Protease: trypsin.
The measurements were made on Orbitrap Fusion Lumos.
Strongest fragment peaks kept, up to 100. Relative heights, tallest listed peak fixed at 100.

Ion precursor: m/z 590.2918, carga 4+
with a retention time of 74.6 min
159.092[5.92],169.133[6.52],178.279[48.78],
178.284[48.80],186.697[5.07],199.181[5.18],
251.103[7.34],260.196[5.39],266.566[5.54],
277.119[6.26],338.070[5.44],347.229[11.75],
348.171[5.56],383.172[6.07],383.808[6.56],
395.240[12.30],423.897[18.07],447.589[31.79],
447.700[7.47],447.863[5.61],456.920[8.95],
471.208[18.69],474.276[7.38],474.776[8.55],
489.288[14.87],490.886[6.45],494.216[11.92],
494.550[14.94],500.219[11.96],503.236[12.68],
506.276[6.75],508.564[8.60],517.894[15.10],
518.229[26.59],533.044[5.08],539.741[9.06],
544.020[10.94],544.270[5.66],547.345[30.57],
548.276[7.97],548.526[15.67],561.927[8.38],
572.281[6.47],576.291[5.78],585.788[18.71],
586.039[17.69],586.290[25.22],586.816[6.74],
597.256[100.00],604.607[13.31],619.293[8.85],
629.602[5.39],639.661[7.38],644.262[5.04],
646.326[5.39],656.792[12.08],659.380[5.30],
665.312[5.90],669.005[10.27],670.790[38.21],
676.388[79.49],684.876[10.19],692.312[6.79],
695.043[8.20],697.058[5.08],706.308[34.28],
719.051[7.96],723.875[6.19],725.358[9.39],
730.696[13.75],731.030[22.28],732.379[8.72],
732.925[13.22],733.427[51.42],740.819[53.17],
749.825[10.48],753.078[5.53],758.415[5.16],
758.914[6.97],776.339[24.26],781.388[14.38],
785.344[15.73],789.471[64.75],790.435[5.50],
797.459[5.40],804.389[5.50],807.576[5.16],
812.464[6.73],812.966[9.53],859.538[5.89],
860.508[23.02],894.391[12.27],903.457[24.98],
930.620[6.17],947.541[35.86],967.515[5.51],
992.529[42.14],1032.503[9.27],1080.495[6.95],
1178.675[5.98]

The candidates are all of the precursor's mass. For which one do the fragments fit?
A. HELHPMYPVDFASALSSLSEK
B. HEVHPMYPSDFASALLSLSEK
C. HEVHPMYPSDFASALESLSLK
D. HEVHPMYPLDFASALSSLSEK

Result: C, HEVHPMYPSDFASALESLSLK.

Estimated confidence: 99%
Explained peaks: [(597.256, "b10++"), (676.388, "y6"), (789.471, "y7"), (740.819, "b13-H2O++"), (670.790, "b11++"), (947.541, "y9"), (706.308, "b12++"), (547.345, "y5"), (586.290, "precursor-NH3++++ M+1"), (776.339, "b14-H2O++"), (860.508, "y8"), (585.788, "precursor-H2O++++"), (471.208, "b12+++"), (586.039, "precursor-NH3++++"), (785.344, "b14++"), (604.607, "b16+++"), (503.236, "b4"), (395.240, "y7++"), (894.391, "b7"), (500.219, "b13+++"), (347.229, "y3"), (749.825, "b13++"), (539.741, "b9++"), (474.776, "y9++ M+1"), (447.700, "b7++"), (474.276, "y9++"), (723.875, "y14-H2O++"), (348.171, "b3-H2O"), (260.196, "y2")]